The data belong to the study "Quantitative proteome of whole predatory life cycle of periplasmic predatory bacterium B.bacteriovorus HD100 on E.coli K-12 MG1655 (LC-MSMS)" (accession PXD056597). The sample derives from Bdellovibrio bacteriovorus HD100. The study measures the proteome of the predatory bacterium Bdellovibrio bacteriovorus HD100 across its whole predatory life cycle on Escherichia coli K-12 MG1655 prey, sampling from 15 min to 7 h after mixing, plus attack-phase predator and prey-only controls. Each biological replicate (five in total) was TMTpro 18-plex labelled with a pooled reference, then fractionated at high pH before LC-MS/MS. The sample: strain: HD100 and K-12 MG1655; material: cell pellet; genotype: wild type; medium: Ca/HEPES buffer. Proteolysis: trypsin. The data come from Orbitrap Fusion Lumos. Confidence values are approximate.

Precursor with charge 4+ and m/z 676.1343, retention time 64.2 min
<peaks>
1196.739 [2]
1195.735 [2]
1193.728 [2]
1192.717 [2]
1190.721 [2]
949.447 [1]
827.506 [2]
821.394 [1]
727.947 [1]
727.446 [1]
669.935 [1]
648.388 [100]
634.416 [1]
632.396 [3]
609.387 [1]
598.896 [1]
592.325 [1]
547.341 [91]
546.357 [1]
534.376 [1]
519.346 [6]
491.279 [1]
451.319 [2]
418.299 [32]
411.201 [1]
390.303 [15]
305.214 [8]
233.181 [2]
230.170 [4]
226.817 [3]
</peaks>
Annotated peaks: y1 +K(tmtpro) at 451.319; y4++ +AIK(tmtpro) at 534.376; y5++ +E at 598.896; y6++ +A at 634.416; y7++ +A at 669.935; y8++ +D at 727.446; y10++ +TV at 827.506; b2 +(tmtpro)-DA at 491.279; b3 +T at 592.325; b5 +ND at 821.394; b6 +Q at 949.447; whole tag at 305.214; y8++ isotope at 727.947
Plausible peptides: {"(tmtpro)-DATNDQVTVDAAEAIK(tmtpro)K(tmtpro)": "90%"}
Formula: C98[13C]21H200N24[15N]6O39 | Calculated mass: 2700.5116 Da | Share of listed intensity explained: 8% | Taxon: Bdellovibrio bacteriovorus